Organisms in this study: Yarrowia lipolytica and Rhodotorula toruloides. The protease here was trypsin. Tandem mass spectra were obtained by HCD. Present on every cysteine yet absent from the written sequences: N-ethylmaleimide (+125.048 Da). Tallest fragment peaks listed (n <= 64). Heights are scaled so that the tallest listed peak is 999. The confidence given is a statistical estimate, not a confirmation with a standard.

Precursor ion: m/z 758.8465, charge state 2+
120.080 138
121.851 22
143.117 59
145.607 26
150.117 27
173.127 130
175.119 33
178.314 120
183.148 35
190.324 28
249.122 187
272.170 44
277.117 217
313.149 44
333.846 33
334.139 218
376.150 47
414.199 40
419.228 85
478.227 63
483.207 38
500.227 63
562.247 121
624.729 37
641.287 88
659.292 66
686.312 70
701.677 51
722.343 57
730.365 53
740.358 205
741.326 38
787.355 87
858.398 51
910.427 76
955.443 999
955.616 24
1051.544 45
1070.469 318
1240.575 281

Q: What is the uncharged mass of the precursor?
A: Computed: 1515.678 Da. Method: (m/z − 1.00728) × 2.

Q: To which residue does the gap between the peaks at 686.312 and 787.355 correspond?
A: Observed 101.043, residue mass 101.048, matched to threonine (T).

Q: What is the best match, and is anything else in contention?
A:
1. FEGLDPATWCPR | near certain

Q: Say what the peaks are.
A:
  175.119 y1
  272.170 y2
  500.227 y3
  686.312 y4
  787.355 y5
  858.398 y6
  955.443 y7
  478.227 y7(2+)
  1070.469 y8
  1240.575 y10
  277.117 b2
  334.139 b3
  562.247 b5
  659.292 b6
  483.207 y3-17
  641.287 b6-18
  249.122 a2
  120.080 immonium F

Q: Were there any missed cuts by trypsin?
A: Missed sites: 0.

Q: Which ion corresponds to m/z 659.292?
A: The peak at m/z 659.292 comes from b6, that is, the first 6 residues (FEGLDP), charge 1+.